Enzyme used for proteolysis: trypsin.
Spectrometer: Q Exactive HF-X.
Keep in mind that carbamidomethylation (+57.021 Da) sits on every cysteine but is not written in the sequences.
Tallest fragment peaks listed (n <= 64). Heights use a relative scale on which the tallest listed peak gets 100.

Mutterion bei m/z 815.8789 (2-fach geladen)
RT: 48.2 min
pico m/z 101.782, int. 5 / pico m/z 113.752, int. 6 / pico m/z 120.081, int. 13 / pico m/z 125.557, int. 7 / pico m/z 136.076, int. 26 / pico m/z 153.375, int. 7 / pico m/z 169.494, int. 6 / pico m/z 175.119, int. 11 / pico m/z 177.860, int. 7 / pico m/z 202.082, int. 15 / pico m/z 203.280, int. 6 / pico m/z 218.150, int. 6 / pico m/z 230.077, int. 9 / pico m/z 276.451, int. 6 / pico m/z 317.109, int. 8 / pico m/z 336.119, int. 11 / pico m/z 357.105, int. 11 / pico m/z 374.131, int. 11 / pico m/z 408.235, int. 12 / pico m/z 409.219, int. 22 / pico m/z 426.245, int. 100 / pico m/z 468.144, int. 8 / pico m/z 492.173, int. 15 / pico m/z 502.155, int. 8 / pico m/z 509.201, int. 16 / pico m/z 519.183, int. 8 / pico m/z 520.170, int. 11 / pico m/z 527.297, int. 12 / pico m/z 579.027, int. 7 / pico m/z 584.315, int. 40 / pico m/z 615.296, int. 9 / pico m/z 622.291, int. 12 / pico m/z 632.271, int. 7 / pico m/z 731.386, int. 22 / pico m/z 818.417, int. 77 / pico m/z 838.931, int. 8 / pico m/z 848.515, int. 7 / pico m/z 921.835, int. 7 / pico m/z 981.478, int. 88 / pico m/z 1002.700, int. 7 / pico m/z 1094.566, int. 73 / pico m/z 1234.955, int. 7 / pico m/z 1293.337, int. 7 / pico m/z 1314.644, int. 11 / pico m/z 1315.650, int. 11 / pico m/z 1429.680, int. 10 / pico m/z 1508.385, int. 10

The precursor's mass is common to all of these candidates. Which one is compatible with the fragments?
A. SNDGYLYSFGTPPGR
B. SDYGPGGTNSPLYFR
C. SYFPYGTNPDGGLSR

Choice A (SNDGYLYSFGTPPGR). Matched b and y ion counts: 13 for A, 1 for B and 1 for C.

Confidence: high, 99%
Annotated peaks: 120.081 is immonium F, 136.076 is immonium Y, 175.119 is y1, 202.082 is b2, 230.077 is ND internal, 317.109 is b3, 336.119 is DGY internal, 357.105 is b4-NH3, 374.131 is b4, 408.235 is y4-H2O, 409.219 is y4-NH3, 426.245 is y4, 519.183 is b5-H2O, 520.170 is b5-NH3, 527.297 is y5, 584.315 is y6, 632.271 is b6-H2O, 731.386 is y7, 818.417 is y8, 981.478 is y9, 1094.566 is y10, 1314.644 is y12, 1315.650 is y12 isotope, 1429.680 is y13